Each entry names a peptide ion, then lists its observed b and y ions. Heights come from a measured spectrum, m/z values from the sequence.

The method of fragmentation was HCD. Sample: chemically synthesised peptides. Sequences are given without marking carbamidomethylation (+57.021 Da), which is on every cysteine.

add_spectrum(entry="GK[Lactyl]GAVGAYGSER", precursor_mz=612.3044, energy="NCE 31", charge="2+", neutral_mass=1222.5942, mzs=np.array([175.119, 258.145, 304.162, 315.166, 370.172, 386.203, 391.194, 448.215, 455.225, 485.272, 611.278, 682.315, 739.337, 776.394, 833.415, 838.405, 909.442, 966.464]), intensities=np.array([24, 46, 2, 57, 1, 25, 4, 22, 1, 9, 25, 9, 100, 1, 1, 54, 19, 87]), ann=["y1", "b2", "y2", "b3", "y7^2+", "b4", "y3", "y4", "y9^2+", "b5", "y5", "y6", "y7", "b8", "b9", "y8", "y9", "y10"])

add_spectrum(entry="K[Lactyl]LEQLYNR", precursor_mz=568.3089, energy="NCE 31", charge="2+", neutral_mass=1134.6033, mzs=np.array([175.119, 289.162, 314.207, 347.188, 411.709, 443.250, 452.225, 468.251, 481.253, 565.309, 571.309, 684.393, 693.368, 822.410, 847.456, 935.495]), intensities=np.array([18, 14, 30, 1, 1, 19, 26, 1, 1, 22, 5, 2, 34, 100, 1, 30]), ann=["y1", "y2", "b2", "y5^2+", "y6^2+", "b3", "y3", "y7^2+", "b7^2+", "y4", "b4", "b5", "y5", "y6", "b6", "y7"])

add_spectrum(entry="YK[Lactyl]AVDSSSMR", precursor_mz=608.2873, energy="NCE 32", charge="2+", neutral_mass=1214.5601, mzs=np.array([175.119, 306.159, 364.187, 391.179, 393.191, 435.224, 480.223, 521.232, 526.756, 534.292, 567.255, 649.319, 682.282, 781.351, 823.383, 852.388, 1041.456, 1052.504]), intensities=np.array([8, 1, 36, 1, 1, 25, 3, 1, 5, 1, 25, 1, 23, 27, 1, 100, 1, 7]), ann=["y1", "y2", "b2", "y7^2+", "y3", "b3", "y4", "b9^2+", "y9^2+", "b4", "y5", "b5", "y6", "y7", "b7", "y8", "b9", "y9"])

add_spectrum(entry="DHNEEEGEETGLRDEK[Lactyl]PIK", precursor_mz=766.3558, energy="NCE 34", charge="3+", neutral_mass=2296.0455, mzs=np.array([147.113, 253.093, 260.197, 357.250, 367.136, 496.179, 557.366, 614.848, 625.221, 686.408, 754.264, 772.402, 801.435, 811.285, 836.923, 870.851, 901.444, 940.328, 965.966, 970.909, 1022.987, 1075.977, 1127.642, 1357.732, 1543.796]), intensities=np.array([33, 100, 5, 41, 18, 13, 7, 8, 7, 7, 7, 15, 2, 2, 9, 11, 17, 5, 16, 11, 45, 3, 4, 4, 3]), ann=["y1", "b2", "y2", "y3", "b3", "b4", "y4", "y10^2+", "b5", "y5", "b6", "y13^2+", "y6", "b7", "y14^2+", "b15^2+", "y15^2+", "b8", "y16^2+", "b16^2+", "y17^2+", "b18^2+", "y9", "y11", "y13"])

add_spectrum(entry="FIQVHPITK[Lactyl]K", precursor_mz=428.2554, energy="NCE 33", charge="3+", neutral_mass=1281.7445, mzs=np.array([147.113, 261.160, 329.710, 347.229, 389.218, 398.240, 447.774, 448.277, 511.803, 561.361, 568.345, 658.413, 795.472, 894.541]), intensities=np.array([10, 6, 10, 22, 2, 16, 2, 39, 3, 16, 5, 100, 18, 6]), ann=["y1", "b2", "y5^2+", "y2", "b3", "y6^2+", "y7^2+", "y3", "y8^2+", "y4", "y9^2+", "y5", "y6", "y7"])

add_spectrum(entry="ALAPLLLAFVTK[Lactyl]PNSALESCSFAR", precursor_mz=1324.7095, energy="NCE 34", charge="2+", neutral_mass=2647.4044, mzs=np.array([175.119, 185.128, 246.156, 256.166, 353.218, 393.224, 466.302, 480.257, 579.386, 669.809, 692.471, 763.508, 910.576]), intensities=np.array([42, 31, 10, 27, 26, 15, 63, 21, 100, 5, 40, 21, 12]), ann=["y1", "b2", "y2", "b3", "b4", "y3", "b5", "y4", "b6", "y12^2+", "b7", "b8", "b9"])

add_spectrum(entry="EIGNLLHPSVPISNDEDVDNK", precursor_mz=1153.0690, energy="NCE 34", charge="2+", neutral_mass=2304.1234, mzs=np.array([147.113, 243.134, 261.156, 376.183, 414.198, 475.251, 527.282, 590.278, 640.366, 719.321, 777.425, 834.348, 961.510, 1035.422, 1060.579, 1245.559, 1270.715, 1344.628, 1431.660, 1528.713, 1665.771]), intensities=np.array([17, 11, 91, 60, 27, 33, 42, 24, 20, 25, 96, 12, 11, 44, 48, 100, 17, 13, 21, 92, 16]), ann=["y1", "b2", "y2", "y3", "b4", "y4", "b5", "y5", "b6", "y6", "b7", "y7", "b9", "y9", "b10", "y11", "b12", "y12", "y13", "y14", "y15"])

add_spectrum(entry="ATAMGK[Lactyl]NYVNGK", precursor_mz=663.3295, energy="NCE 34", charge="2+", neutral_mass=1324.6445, mzs=np.array([147.113, 173.092, 204.134, 244.129, 318.177, 375.170, 417.246, 432.191, 447.738, 476.248, 541.769, 577.287, 580.309, 632.307, 694.352, 894.468, 909.413, 951.489, 1082.530, 1153.567, 1254.615]), intensities=np.array([9, 22, 32, 23, 64, 2, 26, 2, 2, 2, 10, 3, 24, 2, 46, 18, 2, 100, 37, 27, 2]), ann=["y1", "b2", "y2", "b3", "y3", "b4", "y4", "b5", "y7^2+", "y8^2+", "y9^2+", "y10^2+", "y5", "b6", "y6", "y7", "b8", "y8", "y9", "y10", "y11"])

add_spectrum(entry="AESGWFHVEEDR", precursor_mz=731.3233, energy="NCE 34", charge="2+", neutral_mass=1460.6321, mzs=np.array([175.119, 201.087, 288.119, 290.146, 345.140, 392.683, 419.188, 466.217, 531.220, 548.231, 559.257, 587.767, 631.283, 647.299, 678.288, 695.805, 784.358, 815.347, 914.416, 931.427, 1043.458, 1117.506, 1174.528, 1261.560, 1287.528]), intensities=np.array([84, 34, 7, 31, 5, 26, 13, 18, 10, 44, 13, 11, 34, 65, 8, 7, 99, 14, 8, 100, 6, 14, 13, 31, 4]), ann=["y1", "b2", "b3", "y2", "b4", "y6^2+", "y3", "y7^2+", "b5", "y4", "y8^2+", "y9^2+", "y10^2+", "y5", "b6", "y11^2+", "y6", "b7", "b8", "y7", "b9", "y8", "y9", "y10", "b11"])

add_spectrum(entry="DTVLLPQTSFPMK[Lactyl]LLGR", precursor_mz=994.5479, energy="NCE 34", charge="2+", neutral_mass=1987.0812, mzs=np.array([175.119, 217.082, 232.140, 316.150, 345.224, 429.234, 458.309, 611.337, 658.425, 723.892, 780.434, 886.511, 886.518, 1033.586, 1102.578, 1120.618, 1199.631, 1221.666, 1349.725, 1446.777, 1559.861]), intensities=np.array([7, 9, 4, 48, 3, 23, 4, 1, 2, 4, 1, 21, 21, 8, 1, 10, 3, 14, 4, 100, 7]), ann=["y1", "b2", "y2", "b3", "y3", "b4", "y4", "y10^2+", "y5", "y12^2+", "y13^2+", "y15^2+", "y7", "y8", "b10", "y9", "b11", "y10", "y11", "y12", "y13"])

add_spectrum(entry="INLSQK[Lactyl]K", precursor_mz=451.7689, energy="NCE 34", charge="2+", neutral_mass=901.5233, mzs=np.array([147.113, 228.134, 338.205, 341.218, 347.229, 428.250, 475.287, 562.320, 675.404, 789.446]), intensities=np.array([53, 97, 3, 4, 87, 3, 21, 100, 88, 88]), ann=["y1", "b2", "y5^2+", "b3", "y2", "b4", "y3", "y4", "y5", "y6"])

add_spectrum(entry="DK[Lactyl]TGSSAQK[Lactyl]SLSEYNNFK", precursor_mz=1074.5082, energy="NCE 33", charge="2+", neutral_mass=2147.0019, mzs=np.array([147.113, 294.181, 316.150, 408.224, 417.198, 522.267, 561.251, 685.330, 814.373, 901.405, 1014.489, 1101.521, 1301.637, 1429.696, 1500.733, 1731.818]), intensities=np.array([29, 27, 93, 38, 61, 34, 17, 61, 40, 83, 51, 100, 50, 14, 23, 18]), ann=["y1", "y2", "b2", "y3", "b3", "y4", "b5", "y5", "y6", "y7", "y8", "y9", "y10", "y11", "y12", "y15"])

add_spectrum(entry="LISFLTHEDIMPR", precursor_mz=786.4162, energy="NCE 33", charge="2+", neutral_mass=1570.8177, mzs=np.array([175.119, 227.175, 272.172, 314.207, 403.212, 449.216, 461.276, 499.740, 516.296, 556.282, 629.816, 631.323, 673.332, 729.874, 760.366, 897.425, 998.472, 1111.556, 1258.625, 1345.657]), intensities=np.array([59, 34, 33, 86, 15, 19, 10, 23, 64, 10, 8, 35, 31, 8, 36, 57, 100, 32, 14, 59]), ann=["y1", "b2", "y2", "b3", "y3", "y7^2+", "b4", "y8^2+", "y4", "y9^2+", "y10^2+", "y5", "y11^2+", "y12^2+", "y6", "y7", "y8", "y9", "y10", "y11"])

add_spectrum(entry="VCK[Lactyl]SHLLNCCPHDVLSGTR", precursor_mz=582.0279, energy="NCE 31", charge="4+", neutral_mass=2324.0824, mzs=np.array([175.119, 260.106, 267.156, 333.188, 374.203, 420.220, 442.733, 455.744, 460.222, 481.218, 491.259, 512.766, 533.304, 547.933, 632.373, 664.974, 683.982, 708.311, 747.400, 764.853, 789.852, 821.395, 847.366, 884.458, 896.900, 910.482, 933.441, 981.511, 996.958, 1415.615, 1441.638]), intensities=np.array([67, 4, 4, 39, 36, 87, 28, 5, 17, 1, 67, 2, 63, 3, 81, 3, 4, 47, 90, 1, 3, 18, 4, 33, 2, 4, 18, 100, 3, 8, 1]), ann=["y1", "b2", "y5^2+", "y3", "y7^2+", "y4", "y8^2+", "b7^2+", "b3", "b11^3+", "y9^2+", "b8^2+", "y5", "y14^3+", "y6", "b16^3+", "b17^3+", "y12^2+", "y7", "y13^2+", "b12^2+", "y14^2+", "b13^2+", "y8", "b14^2+", "b7", "y16^2+", "y9", "b16^2+", "y12", "b11"])